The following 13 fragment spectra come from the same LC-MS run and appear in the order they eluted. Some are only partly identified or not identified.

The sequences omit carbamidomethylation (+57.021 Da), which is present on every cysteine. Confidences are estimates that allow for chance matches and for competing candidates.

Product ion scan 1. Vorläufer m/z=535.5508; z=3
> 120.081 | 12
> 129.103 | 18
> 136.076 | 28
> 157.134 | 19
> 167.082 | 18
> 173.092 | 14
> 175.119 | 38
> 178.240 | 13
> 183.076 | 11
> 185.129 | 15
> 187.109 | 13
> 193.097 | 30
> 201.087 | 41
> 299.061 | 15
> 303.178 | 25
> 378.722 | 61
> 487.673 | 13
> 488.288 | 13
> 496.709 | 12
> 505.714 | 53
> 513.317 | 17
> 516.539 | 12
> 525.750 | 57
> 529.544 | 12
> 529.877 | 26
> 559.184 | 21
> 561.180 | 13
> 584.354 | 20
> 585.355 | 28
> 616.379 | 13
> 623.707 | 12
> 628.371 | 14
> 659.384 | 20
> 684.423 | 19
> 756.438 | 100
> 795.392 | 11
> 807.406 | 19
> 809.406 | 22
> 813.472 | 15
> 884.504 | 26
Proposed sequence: GYQMDPANSDEALR + a calcium ion in place of two protons (+37.947 Da) (site open) [35%]; or another sequence or form [65%]
Observed mass: 1603.631 Da
Ion assignments:
> 120.081 | 12 <n/a>
> 129.103 | 18 <n/a>
> 136.076 | 28 <imm(Y)>
> 157.134 | 19 <n/a>
> 167.082 | 18 <n/a>
> 173.092 | 14 <n/a>
> 175.119 | 38 <y1>
> 178.240 | 13 <n/a>
> 183.076 | 11 <n/a>
> 185.129 | 15 <n/a>
> 187.109 | 13 <n/a>
> 193.097 | 30 <a2>
> 201.087 | 41 <n/a>
> 299.061 | 15 <n/a>
> 303.178 | 25 <n/a>
> 378.722 | 61 <n/a>
> 487.673 | 13 <n/a>
> 488.288 | 13 <y4>
> 496.709 | 12 <n/a>
> 505.714 | 53 <n/a>
> 513.317 | 17 <n/a>
> 516.539 | 12 <y13³⁺>
> 525.750 | 57 <n/a>
> 529.544 | 12 <parent-H2O³⁺>
> 529.877 | 26 <parent-NH3³⁺>
> 559.184 | 21 <n/a>
> 561.180 | 13 <n/a>
> 584.354 | 20 <n/a>
> 585.355 | 28 <n/a>
> 616.379 | 13 <n/a>
> 623.707 | 12 <n/a>
> 628.371 | 14 <n/a>
> 659.384 | 20 <n/a>
> 684.423 | 19 <n/a>
> 756.438 | 100 <n/a>
> 795.392 | 11 <n/a>
> 807.406 | 19 <n/a>
> 809.406 | 22 <n/a>
> 813.472 | 15 <n/a>
> 884.504 | 26 <n/a>

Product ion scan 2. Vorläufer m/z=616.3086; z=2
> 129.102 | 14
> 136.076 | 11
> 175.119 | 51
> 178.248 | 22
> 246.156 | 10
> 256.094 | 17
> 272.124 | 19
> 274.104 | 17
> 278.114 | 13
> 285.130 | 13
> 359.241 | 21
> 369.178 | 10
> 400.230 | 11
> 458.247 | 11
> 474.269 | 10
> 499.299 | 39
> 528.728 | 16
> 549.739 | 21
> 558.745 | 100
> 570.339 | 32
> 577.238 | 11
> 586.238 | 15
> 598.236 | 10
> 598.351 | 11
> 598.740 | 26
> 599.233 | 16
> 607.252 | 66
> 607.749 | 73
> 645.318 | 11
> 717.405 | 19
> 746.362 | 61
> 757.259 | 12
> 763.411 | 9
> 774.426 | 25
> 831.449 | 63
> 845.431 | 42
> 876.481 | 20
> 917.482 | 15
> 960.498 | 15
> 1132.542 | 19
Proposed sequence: VGDEGGFAPNLR [99%]
Error: +2.7 ppm
Matched intensity: 30%
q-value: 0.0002
Observed mass: 1230.603 Da
Ion assignments:
> 129.102 | 14 <a2>
> 136.076 | 11 <n/a>
> 175.119 | 51 <y1>
> 178.248 | 22 <n/a>
> 246.156 | 10 <n/a>
> 256.094 | 17 <n/a>
> 272.124 | 19 <b3>
> 274.104 | 17 <n/a>
> 278.114 | 13 <n/a>
> 285.130 | 13 <n/a>
> 359.241 | 21 <n/a>
> 369.178 | 10 <n/a>
> 400.230 | 11 <n/a>
> 458.247 | 11 <n/a>
> 474.269 | 10 <n/a>
> 499.299 | 39 <y4>
> 528.728 | 16 <n/a>
> 549.739 | 21 <n/a>
> 558.745 | 100 <n/a>
> 570.339 | 32 <y5>
> 577.238 | 11 <n/a>
> 586.238 | 15 <n/a>
> 598.236 | 10 <n/a>
> 598.351 | 11 <n/a>
> 598.740 | 26 <n/a>
> 599.233 | 16 <n/a>
> 607.252 | 66 <n/a>
> 607.749 | 73 <n/a>
> 645.318 | 11 <n/a>
> 717.405 | 19 <y6>
> 746.362 | 61 <n/a>
> 757.259 | 12 <n/a>
> 763.411 | 9 <n/a>
> 774.426 | 25 <y7>
> 831.449 | 63 <y8>
> 845.431 | 42 <n/a>
> 876.481 | 20 <n/a>
> 917.482 | 15 <n/a>
> 960.498 | 15 <y9>
> 1132.542 | 19 <y11>

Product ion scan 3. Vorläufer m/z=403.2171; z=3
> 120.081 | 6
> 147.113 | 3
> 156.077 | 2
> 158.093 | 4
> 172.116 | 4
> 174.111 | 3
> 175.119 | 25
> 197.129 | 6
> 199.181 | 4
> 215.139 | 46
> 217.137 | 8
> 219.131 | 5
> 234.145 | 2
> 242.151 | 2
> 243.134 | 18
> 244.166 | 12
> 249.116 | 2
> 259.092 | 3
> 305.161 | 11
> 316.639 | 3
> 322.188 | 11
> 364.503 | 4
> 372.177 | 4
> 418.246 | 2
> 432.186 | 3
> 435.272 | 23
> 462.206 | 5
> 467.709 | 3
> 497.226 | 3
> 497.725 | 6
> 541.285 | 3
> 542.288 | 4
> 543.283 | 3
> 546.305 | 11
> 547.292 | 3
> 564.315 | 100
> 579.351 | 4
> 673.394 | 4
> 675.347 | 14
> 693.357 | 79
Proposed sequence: none found
Observed mass: 1206.629 Da

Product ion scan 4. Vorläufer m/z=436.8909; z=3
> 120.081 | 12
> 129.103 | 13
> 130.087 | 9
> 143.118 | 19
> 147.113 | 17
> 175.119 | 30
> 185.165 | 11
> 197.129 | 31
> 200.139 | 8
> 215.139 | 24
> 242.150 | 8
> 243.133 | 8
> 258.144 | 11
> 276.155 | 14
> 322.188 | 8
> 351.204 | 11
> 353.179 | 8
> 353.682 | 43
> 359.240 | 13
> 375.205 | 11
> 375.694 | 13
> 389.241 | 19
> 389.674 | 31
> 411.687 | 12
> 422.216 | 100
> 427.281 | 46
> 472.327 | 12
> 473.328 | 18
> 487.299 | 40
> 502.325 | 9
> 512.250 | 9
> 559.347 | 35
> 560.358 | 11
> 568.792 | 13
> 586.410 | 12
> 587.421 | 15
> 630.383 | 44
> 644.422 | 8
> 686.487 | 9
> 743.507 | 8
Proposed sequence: TALVIGGGDGGVVR plus a calcium ion in place of two protons (+37.947 Da), site not determined [40%]; or another sequence or form [60%]
Observed mass: 1307.651 Da
Ion assignments:
> 120.081 | 12 <n/a>
> 129.103 | 13 <n/a>
> 130.087 | 9 <n/a>
> 143.118 | 19 <n/a>
> 147.113 | 17 <n/a>
> 175.119 | 30 <y1>
> 185.165 | 11 <n/a>
> 197.129 | 31 <n/a>
> 200.139 | 8 <n/a>
> 215.139 | 24 <n/a>
> 242.150 | 8 <n/a>
> 243.133 | 8 <n/a>
> 258.144 | 11 <n/a>
> 276.155 | 14 <n/a>
> 322.188 | 8 <n/a>
> 351.204 | 11 <n/a>
> 353.179 | 8 <n/a>
> 353.682 | 43 <n/a>
> 359.240 | 13 <n/a>
> 375.205 | 11 <n/a>
> 375.694 | 13 <n/a>
> 389.241 | 19 <n/a>
> 389.674 | 31 <n/a>
> 411.687 | 12 <n/a>
> 422.216 | 100 <n/a>
> 427.281 | 46 <n/a>
> 472.327 | 12 <n/a>
> 473.328 | 18 <n/a>
> 487.299 | 40 <y5>
> 502.325 | 9 <n/a>
> 512.250 | 9 <y11²⁺>
> 559.347 | 35 <n/a>
> 560.358 | 11 <n/a>
> 568.792 | 13 <y12²⁺>
> 586.410 | 12 <n/a>
> 587.421 | 15 <n/a>
> 630.383 | 44 <n/a>
> 644.422 | 8 <n/a>
> 686.487 | 9 <n/a>
> 743.507 | 8 <n/a>

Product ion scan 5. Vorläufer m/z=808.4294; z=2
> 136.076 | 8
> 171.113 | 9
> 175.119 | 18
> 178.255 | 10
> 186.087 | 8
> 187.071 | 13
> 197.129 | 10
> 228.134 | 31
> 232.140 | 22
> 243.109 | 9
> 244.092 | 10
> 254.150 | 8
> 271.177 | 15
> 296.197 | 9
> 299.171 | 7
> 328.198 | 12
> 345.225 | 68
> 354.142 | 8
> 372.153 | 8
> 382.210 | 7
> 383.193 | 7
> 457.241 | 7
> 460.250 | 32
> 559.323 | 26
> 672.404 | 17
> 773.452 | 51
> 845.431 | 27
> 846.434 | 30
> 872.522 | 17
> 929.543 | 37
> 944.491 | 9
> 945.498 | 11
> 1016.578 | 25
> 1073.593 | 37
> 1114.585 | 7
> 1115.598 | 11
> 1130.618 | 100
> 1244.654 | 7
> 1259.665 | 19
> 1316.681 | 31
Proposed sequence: LGGAGEGGSGVTIVDIGR with an M+1 precursor [99%]
Matched intensity: 77%
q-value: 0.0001
Observed mass: 1614.844 Da (M+1 peak)
Ion assignments:
> 136.076 | 8 <n/a>
> 171.113 | 9 <b2>
> 175.119 | 18 <y1>
> 178.255 | 10 <n/a>
> 186.087 | 8 <GGA internal>
> 187.071 | 13 <GE internal>
> 197.129 | 10 <n/a>
> 228.134 | 31 <b3>
> 232.140 | 22 <y2>
> 243.109 | 9 <GGAG internal>
> 244.092 | 10 <GEG internal>
> 254.150 | 8 <n/a>
> 271.177 | 15 <a4>
> 296.197 | 9 <n/a>
> 299.171 | 7 <b4>
> 328.198 | 12 <y3-NH3>
> 345.225 | 68 <y3>
> 354.142 | 8 <n/a>
> 372.153 | 8 <n/a>
> 382.210 | 7 <n/a>
> 383.193 | 7 <n/a>
> 457.241 | 7 <n/a>
> 460.250 | 32 <y4>
> 559.323 | 26 <y5>
> 672.404 | 17 <y6>
> 773.452 | 51 <y7>
> 845.431 | 27 <n/a>
> 846.434 | 30 <n/a>
> 872.522 | 17 <y8>
> 929.543 | 37 <y9>
> 944.491 | 9 <n/a>
> 945.498 | 11 <n/a>
> 1016.578 | 25 <y10>
> 1073.593 | 37 <y11>
> 1114.585 | 7 <n/a>
> 1115.598 | 11 <n/a>
> 1130.618 | 100 <y12>
> 1244.654 | 7 <n/a>
> 1259.665 | 19 <y13>
> 1316.681 | 31 <y14>

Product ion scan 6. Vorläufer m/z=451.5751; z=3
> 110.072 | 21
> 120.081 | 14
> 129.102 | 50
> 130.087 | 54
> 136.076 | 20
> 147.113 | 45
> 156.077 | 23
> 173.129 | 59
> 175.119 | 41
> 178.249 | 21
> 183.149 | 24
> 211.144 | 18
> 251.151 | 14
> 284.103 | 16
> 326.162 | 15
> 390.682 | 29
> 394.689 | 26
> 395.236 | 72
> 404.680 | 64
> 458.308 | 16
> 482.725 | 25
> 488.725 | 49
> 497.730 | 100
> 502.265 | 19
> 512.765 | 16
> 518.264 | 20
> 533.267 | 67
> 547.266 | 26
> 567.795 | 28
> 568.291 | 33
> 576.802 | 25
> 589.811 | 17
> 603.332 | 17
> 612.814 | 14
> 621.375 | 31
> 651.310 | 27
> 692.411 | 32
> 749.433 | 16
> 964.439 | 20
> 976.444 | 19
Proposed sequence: SLQAAGLEVSVIK plus a calcium ion in place of two protons (+37.947 Da), site not determined [40%]; or another sequence or form [60%]
Observed mass: 1351.703 Da
Ion assignments:
> 110.072 | 21 <n/a>
> 120.081 | 14 <n/a>
> 129.102 | 50 <y1-H2O>
> 130.087 | 54 <y1-NH3>
> 136.076 | 20 <n/a>
> 147.113 | 45 <y1>
> 156.077 | 23 <n/a>
> 173.129 | 59 <a2>
> 175.119 | 41 <n/a>
> 178.249 | 21 <n/a>
> 183.149 | 24 <n/a>
> 211.144 | 18 <n/a>
> 251.151 | 14 <n/a>
> 284.103 | 16 <n/a>
> 326.162 | 15 <n/a>
> 390.682 | 29 <n/a>
> 394.689 | 26 <n/a>
> 395.236 | 72 <n/a>
> 404.680 | 64 <n/a>
> 458.308 | 16 <n/a>
> 482.725 | 25 <n/a>
> 488.725 | 49 <n/a>
> 497.730 | 100 <n/a>
> 502.265 | 19 <n/a>
> 512.765 | 16 <y10²⁺>
> 518.264 | 20 <n/a>
> 533.267 | 67 <n/a>
> 547.266 | 26 <n/a>
> 567.795 | 28 <y11-H2O²⁺>
> 568.291 | 33 <y11-NH3²⁺>
> 576.802 | 25 <y11²⁺>
> 589.811 | 17 <n/a>
> 603.332 | 17 <n/a>
> 612.814 | 14 <n/a>
> 621.375 | 31 <n/a>
> 651.310 | 27 <n/a>
> 692.411 | 32 <n/a>
> 749.433 | 16 <n/a>
> 964.439 | 20 <n/a>
> 976.444 | 19 <b10-H2O>

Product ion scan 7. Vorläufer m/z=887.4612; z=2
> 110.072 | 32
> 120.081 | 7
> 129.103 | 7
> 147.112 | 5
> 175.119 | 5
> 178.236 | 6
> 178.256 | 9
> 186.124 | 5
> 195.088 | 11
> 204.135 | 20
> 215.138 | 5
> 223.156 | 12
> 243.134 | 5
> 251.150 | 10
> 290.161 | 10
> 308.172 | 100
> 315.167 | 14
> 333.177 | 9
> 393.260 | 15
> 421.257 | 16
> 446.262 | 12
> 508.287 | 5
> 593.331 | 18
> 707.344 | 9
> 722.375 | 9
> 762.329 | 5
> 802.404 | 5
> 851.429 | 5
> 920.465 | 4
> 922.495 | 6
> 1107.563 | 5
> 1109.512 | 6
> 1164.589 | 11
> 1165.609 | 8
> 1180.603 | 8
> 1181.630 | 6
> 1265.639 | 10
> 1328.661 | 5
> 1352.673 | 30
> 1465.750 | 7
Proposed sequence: IGHISTGGGASLEFLEGK with an M+1 precursor [99%]
Matched intensity: 87%
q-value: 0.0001
Observed mass: 1772.908 Da (M+1 peak)
Ion assignments:
> 110.072 | 32 <imm(H)>
> 120.081 | 7 <imm(F)>
> 129.103 | 7 <y1-H2O>
> 147.112 | 5 <y1>
> 175.119 | 5 <n/a>
> 178.236 | 6 <n/a>
> 178.256 | 9 <n/a>
> 186.124 | 5 <y2-H2O>
> 195.088 | 11 <GH internal>
> 204.135 | 20 <y2>
> 215.138 | 5 <LE-CO internal>
> 223.156 | 12 <HI-CO internal>
> 243.134 | 5 <LE internal>
> 251.150 | 10 <HI internal>
> 290.161 | 10 <b3-H2O>
> 308.172 | 100 <b3>
> 315.167 | 14 <y3-H2O>
> 333.177 | 9 <y3>
> 393.260 | 15 <a4>
> 421.257 | 16 <b4>
> 446.262 | 12 <y4>
> 508.287 | 5 <b5>
> 593.331 | 18 <y5>
> 707.344 | 9 <n/a>
> 722.375 | 9 <y6>
> 762.329 | 5 <n/a>
> 802.404 | 5 <n/a>
> 851.429 | 5 <b10>
> 920.465 | 4 <b11-H2O>
> 922.495 | 6 <y8>
> 1107.563 | 5 <y11>
> 1109.512 | 6 <n/a>
> 1164.589 | 11 <y12>
> 1165.609 | 8 <n/a>
> 1180.603 | 8 <b13>
> 1181.630 | 6 <n/a>
> 1265.639 | 10 <y13>
> 1328.661 | 5 <n/a>
> 1352.673 | 30 <y14>
> 1465.750 | 7 <y15>

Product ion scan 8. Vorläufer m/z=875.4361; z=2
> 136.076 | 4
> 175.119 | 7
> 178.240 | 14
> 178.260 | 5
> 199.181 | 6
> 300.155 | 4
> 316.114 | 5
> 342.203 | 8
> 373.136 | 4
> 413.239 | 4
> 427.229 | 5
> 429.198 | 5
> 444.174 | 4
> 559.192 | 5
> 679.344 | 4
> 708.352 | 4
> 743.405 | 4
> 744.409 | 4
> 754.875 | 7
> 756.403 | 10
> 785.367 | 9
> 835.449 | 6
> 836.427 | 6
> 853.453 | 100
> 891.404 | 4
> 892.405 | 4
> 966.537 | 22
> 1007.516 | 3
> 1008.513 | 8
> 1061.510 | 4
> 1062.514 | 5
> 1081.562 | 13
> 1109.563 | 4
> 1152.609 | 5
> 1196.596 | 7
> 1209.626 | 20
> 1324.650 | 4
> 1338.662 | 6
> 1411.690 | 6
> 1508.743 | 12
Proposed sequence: unassigned
Observed mass: 1748.858 Da

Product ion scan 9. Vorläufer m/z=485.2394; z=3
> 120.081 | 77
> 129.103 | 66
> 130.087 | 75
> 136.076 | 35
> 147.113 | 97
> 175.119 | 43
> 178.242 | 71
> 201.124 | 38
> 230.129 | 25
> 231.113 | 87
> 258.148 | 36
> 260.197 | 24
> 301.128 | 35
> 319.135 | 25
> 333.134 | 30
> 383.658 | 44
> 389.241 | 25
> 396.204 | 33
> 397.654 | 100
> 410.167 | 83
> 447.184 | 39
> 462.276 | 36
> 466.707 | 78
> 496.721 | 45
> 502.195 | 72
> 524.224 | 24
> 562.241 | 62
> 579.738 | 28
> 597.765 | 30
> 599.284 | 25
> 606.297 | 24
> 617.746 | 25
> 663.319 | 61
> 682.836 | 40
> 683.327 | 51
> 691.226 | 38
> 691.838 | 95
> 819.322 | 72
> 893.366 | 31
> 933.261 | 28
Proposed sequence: AGNAALEEVVMALK with a calcium ion in place of two protons (+37.947 Da) (unlocalised) [90%]
Observed mass: 1452.696 Da
Ion assignments:
> 120.081 | 77 <n/a>
> 129.103 | 66 <y1-H2O>
> 130.087 | 75 <y1-NH3>
> 136.076 | 35 <n/a>
> 147.113 | 97 <y1>
> 175.119 | 43 <n/a>
> 178.242 | 71 <n/a>
> 201.124 | 38 <n/a>
> 230.129 | 25 <n/a>
> 231.113 | 87 <n/a>
> 258.148 | 36 <n/a>
> 260.197 | 24 <y2>
> 301.128 | 35 <n/a>
> 319.135 | 25 <n/a>
> 333.134 | 30 <n/a>
> 383.658 | 44 <n/a>
> 389.241 | 25 <n/a>
> 396.204 | 33 <n/a>
> 397.654 | 100 <n/a>
> 410.167 | 83 <n/a>
> 447.184 | 39 <n/a>
> 462.276 | 36 <y4>
> 466.707 | 78 <n/a>
> 496.721 | 45 <n/a>
> 502.195 | 72 <n/a>
> 524.224 | 24 <n/a>
> 562.241 | 62 <n/a>
> 579.738 | 28 <n/a>
> 597.765 | 30 <n/a>
> 599.284 | 25 <n/a>
> 606.297 | 24 <y11²⁺>
> 617.746 | 25 <n/a>
> 663.319 | 61 <y12²⁺>
> 682.836 | 40 <y13-H2O²⁺>
> 683.327 | 51 <y13-NH3²⁺>
> 691.226 | 38 <n/a>
> 691.838 | 95 <y13²⁺>
> 819.322 | 72 <n/a>
> 893.366 | 31 <b9>
> 933.261 | 28 <n/a>

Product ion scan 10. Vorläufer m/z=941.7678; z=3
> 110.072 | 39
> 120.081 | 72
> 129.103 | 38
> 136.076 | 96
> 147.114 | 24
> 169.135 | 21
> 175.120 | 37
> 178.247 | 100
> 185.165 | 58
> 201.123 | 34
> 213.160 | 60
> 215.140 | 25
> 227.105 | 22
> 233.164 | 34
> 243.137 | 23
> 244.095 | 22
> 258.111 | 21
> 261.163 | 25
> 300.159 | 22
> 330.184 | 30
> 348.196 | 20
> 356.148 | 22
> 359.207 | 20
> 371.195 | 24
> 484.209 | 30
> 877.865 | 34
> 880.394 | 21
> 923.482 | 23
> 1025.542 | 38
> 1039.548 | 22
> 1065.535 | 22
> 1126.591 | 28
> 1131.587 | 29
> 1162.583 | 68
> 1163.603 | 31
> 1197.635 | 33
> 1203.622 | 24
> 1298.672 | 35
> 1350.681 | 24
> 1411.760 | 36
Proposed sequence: no peptide assigned
Observed mass: 2822.282 Da

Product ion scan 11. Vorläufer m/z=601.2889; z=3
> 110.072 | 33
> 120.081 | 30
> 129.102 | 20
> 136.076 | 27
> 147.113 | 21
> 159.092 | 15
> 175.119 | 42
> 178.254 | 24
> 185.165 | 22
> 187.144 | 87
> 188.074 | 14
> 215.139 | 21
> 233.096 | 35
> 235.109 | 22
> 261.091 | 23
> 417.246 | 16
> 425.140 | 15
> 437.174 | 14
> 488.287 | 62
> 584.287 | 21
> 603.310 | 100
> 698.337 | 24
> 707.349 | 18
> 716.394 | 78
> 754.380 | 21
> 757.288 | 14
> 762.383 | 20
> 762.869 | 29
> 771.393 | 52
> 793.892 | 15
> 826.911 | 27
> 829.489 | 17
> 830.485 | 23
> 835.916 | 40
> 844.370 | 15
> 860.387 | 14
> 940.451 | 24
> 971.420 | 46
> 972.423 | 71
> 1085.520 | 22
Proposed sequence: unassigned
Observed mass: 1800.845 Da

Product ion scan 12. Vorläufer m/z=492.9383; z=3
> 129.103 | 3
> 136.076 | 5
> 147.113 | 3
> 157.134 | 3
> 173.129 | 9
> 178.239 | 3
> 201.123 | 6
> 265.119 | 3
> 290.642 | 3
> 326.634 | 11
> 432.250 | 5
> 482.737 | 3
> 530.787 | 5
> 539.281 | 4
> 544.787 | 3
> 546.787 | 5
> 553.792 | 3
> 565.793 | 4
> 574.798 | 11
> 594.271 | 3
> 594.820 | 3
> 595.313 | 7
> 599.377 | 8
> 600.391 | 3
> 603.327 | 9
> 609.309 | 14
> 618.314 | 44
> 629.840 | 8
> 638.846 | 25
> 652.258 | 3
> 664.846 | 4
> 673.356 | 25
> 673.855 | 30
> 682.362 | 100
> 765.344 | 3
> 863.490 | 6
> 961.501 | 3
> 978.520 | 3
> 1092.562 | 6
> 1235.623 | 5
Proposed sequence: ISAINDLLPLLEK and a calcium ion in place of two protons (+37.947 Da), position not fixed by the fragments [90%]
Observed mass: 1475.793 Da
Ion assignments:
> 129.103 | 3 <y1-H2O>
> 136.076 | 5 <n/a>
> 147.113 | 3 <y1>
> 157.134 | 3 <n/a>
> 173.129 | 9 <a2>
> 178.239 | 3 <n/a>
> 201.123 | 6 <b2>
> 265.119 | 3 <n/a>
> 290.642 | 3 <n/a>
> 326.634 | 11 <n/a>
> 432.250 | 5 <n/a>
> 482.737 | 3 <n/a>
> 530.787 | 5 <n/a>
> 539.281 | 4 <n/a>
> 544.787 | 3 <n/a>
> 546.787 | 5 <y9²⁺>
> 553.792 | 3 <n/a>
> 565.793 | 4 <n/a>
> 574.798 | 11 <n/a>
> 594.271 | 3 <n/a>
> 594.820 | 3 <n/a>
> 595.313 | 7 <n/a>
> 599.377 | 8 <y5>
> 600.391 | 3 <n/a>
> 603.327 | 9 <y10²⁺>
> 609.309 | 14 <n/a>
> 618.314 | 44 <n/a>
> 629.840 | 8 <y11-H2O²⁺>
> 638.846 | 25 <y11²⁺>
> 652.258 | 3 <b6>
> 664.846 | 4 <n/a>
> 673.356 | 25 <y12-H2O²⁺>
> 673.855 | 30 <y12-H2O²⁺ M+1>
> 682.362 | 100 <y12²⁺>
> 765.344 | 3 <b7>
> 863.490 | 6 <n/a>
> 961.501 | 3 <y8-NH3>
> 978.520 | 3 <y8>
> 1092.562 | 6 <y9>
> 1235.623 | 5 <n/a>

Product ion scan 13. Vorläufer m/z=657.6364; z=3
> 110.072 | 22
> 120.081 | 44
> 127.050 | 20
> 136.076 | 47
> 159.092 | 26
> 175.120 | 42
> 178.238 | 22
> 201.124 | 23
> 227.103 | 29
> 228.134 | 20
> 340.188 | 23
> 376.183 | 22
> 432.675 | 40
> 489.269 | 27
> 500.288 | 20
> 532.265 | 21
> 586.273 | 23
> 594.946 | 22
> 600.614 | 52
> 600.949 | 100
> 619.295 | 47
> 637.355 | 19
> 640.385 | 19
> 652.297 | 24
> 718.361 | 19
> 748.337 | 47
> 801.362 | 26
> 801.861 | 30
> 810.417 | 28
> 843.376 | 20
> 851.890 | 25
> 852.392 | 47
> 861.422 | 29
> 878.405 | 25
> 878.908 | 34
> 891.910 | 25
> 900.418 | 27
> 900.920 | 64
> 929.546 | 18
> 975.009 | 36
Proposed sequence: GNPTVEVEVFLESGGWGR, carrying a calcium ion in place of two protons (+37.947 Da) at an undetermined site [40%]; or another sequence or form [60%]
Observed mass: 1969.887 Da
Ion assignments:
> 110.072 | 22 <n/a>
> 120.081 | 44 <imm(F)>
> 127.050 | 20 <n/a>
> 136.076 | 47 <n/a>
> 159.092 | 26 <imm(W)>
> 175.120 | 42 <y1>
> 178.238 | 22 <n/a>
> 201.124 | 23 <n/a>
> 227.103 | 29 <n/a>
> 228.134 | 20 <n/a>
> 340.188 | 23 <n/a>
> 376.183 | 22 <n/a>
> 432.675 | 40 <n/a>
> 489.269 | 27 <EVFL internal>
> 500.288 | 20 <n/a>
> 532.265 | 21 <y5>
> 586.273 | 23 <n/a>
> 594.946 | 22 <n/a>
> 600.614 | 52 <y16³⁺>
> 600.949 | 100 <y16³⁺ M+1>
> 619.295 | 47 <y6>
> 637.355 | 19 <n/a>
> 640.385 | 19 <n/a>
> 652.297 | 24 <n/a>
> 718.361 | 19 <n/a>
> 748.337 | 47 <y7>
> 801.362 | 26 <y14²⁺>
> 801.861 | 30 <y14²⁺ M+1>
> 810.417 | 28 <n/a>
> 843.376 | 20 <y15-NH3²⁺>
> 851.890 | 25 <y15²⁺>
> 852.392 | 47 <y15²⁺ M+1>
> 861.422 | 29 <y8>
> 878.405 | 25 <n/a>
> 878.908 | 34 <n/a>
> 891.910 | 25 <y16-NH3²⁺>
> 900.418 | 27 <y16²⁺>
> 900.920 | 64 <n/a>
> 929.546 | 18 <n/a>
> 975.009 | 36 <n/a>

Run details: Taxon: Moorella thermoacetica ATCC 39073. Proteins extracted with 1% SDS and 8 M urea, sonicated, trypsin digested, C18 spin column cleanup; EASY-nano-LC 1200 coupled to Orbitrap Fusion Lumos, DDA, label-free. Experimental condition: strain: ATCC 39073. The digesting enzyme was trypsin. Instrument: Orbitrap Fusion Lumos (fragmentation by HCD).